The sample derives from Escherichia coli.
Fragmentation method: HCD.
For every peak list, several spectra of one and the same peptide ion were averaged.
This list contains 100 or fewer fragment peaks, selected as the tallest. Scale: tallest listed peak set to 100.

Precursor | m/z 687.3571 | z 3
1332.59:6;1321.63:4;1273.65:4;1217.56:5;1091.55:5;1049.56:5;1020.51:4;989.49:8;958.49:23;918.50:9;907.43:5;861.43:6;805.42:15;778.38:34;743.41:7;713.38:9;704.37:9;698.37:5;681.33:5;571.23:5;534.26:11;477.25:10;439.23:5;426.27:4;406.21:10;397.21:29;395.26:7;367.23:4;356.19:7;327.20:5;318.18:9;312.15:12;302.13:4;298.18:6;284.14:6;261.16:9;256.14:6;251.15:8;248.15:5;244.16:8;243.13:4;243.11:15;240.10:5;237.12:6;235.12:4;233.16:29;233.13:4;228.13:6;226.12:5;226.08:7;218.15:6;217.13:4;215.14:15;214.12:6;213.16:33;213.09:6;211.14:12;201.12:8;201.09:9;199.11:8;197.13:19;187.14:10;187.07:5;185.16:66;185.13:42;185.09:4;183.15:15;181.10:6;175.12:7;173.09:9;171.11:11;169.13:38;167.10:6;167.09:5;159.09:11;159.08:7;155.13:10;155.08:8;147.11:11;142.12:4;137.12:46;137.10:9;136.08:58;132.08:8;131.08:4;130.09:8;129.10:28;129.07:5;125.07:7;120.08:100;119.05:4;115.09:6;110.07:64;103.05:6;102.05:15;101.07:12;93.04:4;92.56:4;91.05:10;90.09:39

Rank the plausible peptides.
* FLGVGEK[Label:13C(6)15N(2)]TEALEPFHPDR[Label:13C(6)15N(4)] [0.99]

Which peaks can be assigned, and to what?
102.05: Imm-E
110.07: Imm-H
120.08: Imm-F
185.13: y1
199.11: y3^2
214.12: GVG internal
233.16: a2
261.16: b2
302.13: TEA internal
318.18: b3
327.20: LGVG internal
397.21: y3
534.26: y4
681.33: y5
778.38: y6
907.43: y7
1020.51: y8
1091.55: y9
1321.63: y11

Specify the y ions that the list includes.
y1, y3, y4, y5, y6, y7, y8, y9 and y11.

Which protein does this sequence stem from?
Signal recognition particle protein (ffh, P0AGD7), residues 272 to 289.